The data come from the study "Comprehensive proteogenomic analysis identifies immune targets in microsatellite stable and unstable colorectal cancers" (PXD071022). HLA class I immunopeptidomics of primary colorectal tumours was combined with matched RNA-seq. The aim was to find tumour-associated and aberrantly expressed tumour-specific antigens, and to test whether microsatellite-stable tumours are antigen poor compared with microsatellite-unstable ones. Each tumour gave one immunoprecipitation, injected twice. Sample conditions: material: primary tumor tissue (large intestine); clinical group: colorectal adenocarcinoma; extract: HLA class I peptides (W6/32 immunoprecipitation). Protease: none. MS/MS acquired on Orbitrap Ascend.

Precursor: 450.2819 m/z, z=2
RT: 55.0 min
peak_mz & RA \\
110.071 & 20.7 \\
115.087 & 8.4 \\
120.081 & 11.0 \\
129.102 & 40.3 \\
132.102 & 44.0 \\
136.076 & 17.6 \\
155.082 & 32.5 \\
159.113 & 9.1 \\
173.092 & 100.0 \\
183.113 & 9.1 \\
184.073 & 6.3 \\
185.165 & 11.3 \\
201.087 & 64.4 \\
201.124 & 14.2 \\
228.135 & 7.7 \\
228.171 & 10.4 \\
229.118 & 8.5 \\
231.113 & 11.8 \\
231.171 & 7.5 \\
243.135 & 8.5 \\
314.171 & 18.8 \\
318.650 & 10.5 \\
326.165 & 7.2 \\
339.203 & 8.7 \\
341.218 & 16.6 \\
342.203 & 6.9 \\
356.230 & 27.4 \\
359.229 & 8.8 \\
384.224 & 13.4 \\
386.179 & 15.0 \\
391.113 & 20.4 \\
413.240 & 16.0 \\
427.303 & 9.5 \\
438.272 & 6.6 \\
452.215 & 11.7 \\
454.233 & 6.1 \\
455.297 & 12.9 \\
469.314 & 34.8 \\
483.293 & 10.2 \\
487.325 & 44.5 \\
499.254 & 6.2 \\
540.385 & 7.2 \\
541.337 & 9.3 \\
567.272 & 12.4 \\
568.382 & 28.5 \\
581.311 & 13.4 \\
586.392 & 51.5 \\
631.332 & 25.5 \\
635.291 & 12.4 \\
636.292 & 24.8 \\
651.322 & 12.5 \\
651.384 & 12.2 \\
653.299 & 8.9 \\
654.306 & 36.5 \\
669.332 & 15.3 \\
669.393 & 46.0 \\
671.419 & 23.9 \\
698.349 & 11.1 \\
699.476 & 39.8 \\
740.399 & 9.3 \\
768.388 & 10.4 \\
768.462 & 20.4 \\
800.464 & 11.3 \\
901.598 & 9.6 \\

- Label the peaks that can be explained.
  y1 132.102
a2 173.092
b2 201.087
QV internal 228.135
VK internal 228.171
y2 231.171
EI internal 243.135
b3 314.171
y3-H2O 341.218
y3-NH3 342.203
VKQ internal 356.230
y3 359.229
b4 413.240
VKQV internal 455.297
y4-H2O 469.314
y4 487.325
b5 541.337
y5 586.392
b6-H2O 651.384
b6 669.393
y6 699.476
b7 768.462

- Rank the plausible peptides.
  - AEIVKQVI, confident